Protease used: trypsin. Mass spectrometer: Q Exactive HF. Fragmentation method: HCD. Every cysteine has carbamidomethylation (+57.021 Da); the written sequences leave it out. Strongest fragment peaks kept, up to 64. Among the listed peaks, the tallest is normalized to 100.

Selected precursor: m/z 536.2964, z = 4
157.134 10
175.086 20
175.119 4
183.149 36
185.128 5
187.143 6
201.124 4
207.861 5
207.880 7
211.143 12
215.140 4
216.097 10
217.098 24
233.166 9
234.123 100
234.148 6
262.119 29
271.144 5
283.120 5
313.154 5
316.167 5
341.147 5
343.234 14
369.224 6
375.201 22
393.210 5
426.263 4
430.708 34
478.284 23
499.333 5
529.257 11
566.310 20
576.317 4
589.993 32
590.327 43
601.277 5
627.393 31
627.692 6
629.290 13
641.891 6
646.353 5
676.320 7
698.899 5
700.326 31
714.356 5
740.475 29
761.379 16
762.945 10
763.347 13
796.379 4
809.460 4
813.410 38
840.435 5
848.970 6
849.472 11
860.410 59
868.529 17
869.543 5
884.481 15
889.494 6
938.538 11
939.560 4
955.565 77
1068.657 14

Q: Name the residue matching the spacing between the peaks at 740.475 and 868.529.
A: Difference 128.054, in line with glutamine (Q) (residue mass 128.059).

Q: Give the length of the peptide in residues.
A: It contains 19 residues.

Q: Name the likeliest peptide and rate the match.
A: NFLAGDKDNVISQIQRPVK, 0.99

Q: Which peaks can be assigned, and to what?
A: int(LA-28) 157.134, int(LA) 185.128, int(IS) 201.124, int(SQ) 216.097, a2 234.123, b2 262.119, y3 343.234, b3 375.201, y7-17^2 426.263, y8^2 478.284, y4 499.333, b10-17^2 529.257, y15^3 566.310, y16^3 589.993, y16^3 13C 590.327, y5 627.393, y17^3 627.692, y12^2 698.899, y6 740.475, y13^2 762.945, b15-18^2 813.410, y15^2 848.970, y7 868.529, y16^2 884.481, y8-17 938.538, y8 955.565, y9 1068.657